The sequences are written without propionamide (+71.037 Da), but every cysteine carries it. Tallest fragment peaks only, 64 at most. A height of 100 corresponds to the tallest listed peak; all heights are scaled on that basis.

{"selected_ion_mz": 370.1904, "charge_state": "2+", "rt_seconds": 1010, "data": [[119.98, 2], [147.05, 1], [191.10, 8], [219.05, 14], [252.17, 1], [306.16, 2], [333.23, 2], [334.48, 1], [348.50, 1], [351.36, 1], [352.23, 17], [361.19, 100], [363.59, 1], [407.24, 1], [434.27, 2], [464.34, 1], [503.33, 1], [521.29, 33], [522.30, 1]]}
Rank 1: AFSTTGR
Posterior probability: 0.98
Next best: none
Modifications: none; Monoisotopic mass: 738.3661 Da; Backbone bonds with an ion: 3 of 6; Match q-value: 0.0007; Source protein: Bifunctional purine biosynthesis protein PurH (purH, Q18CW0); Taxon: Clostridioides difficile; Order not fixed by the main ion series: A1-F2, T5-R7
Labelled peaks:
  361.19 precursor-H2O²⁺
  521.29 y5
  219.05 b2
  191.10 a2
  434.27 y4
  333.23 y3
  522.30 y5 iso1
  407.24 b4

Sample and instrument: Derived from Clostridioides difficile 630. The study establishes 15N metabolic labeling for relative protein quantification in Clostridioides difficile 630Δerm. Cytosolic proteomes of cells grown in complex medium (BHI) and two minimal media (CDMM, CDCM), harvested in late exponential and early stationary phase in biological triplicates, were spiked with a 15N-labelled heavy standard and compared with label-free quantification (NSAF, LFQ). Proteins were cut into peptides with trypsin. How were the spectra acquired? On LTQ Orbitrap Velos, using CID. Fragment masses are of low resolution, good to about 0.5 m/z.